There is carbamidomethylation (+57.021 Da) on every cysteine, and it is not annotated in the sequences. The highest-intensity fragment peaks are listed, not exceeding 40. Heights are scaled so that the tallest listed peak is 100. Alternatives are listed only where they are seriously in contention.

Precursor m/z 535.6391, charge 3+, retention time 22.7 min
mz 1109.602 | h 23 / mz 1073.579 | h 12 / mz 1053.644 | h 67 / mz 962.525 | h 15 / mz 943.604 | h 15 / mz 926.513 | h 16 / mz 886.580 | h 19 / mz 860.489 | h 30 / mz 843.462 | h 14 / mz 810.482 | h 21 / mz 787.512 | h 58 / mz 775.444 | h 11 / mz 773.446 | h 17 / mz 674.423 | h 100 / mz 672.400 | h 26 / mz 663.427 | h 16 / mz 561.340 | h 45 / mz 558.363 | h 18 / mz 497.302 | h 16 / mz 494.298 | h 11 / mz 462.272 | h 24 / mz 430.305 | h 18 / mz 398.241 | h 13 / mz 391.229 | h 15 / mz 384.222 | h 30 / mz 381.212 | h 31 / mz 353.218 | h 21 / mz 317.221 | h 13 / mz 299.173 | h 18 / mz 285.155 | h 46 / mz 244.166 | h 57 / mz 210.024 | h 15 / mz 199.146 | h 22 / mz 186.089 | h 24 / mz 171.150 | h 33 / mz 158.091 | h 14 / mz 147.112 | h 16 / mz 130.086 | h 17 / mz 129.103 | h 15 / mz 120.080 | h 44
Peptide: VVNALFTSTNQLGLK (99%)
PTMs: none; Mass error: +1.3 ppm; Explained intensity: 39%; Cleavages seen: 10 of 14; Order not shown by the fragments: N3-A4, F6-T7, G13-L14
Marked peaks: 285.155 = int. VNA | 120.080 = imm(F) | 171.150 = a2 | 384.222 = b4 | 860.489 = y8 | 672.400 = y6 | 199.146 = b2 | 558.363 = y5 | 430.305 = y4 | 299.173 = int. NAL | 130.086 = y1-NH3 | 773.446 = y7 | 147.112 = y1 | 497.302 = b5 | 129.103 = y1-H2O | 843.462 = y8-NH3 | 398.241 = int. VNAL | 317.221 = y3

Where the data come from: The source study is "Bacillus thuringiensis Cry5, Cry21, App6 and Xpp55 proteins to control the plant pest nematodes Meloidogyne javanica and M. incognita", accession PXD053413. Organism(s): Bacillus thuringiensis. Digestion protease: trypsin. Instrument = TripleTOF 6600.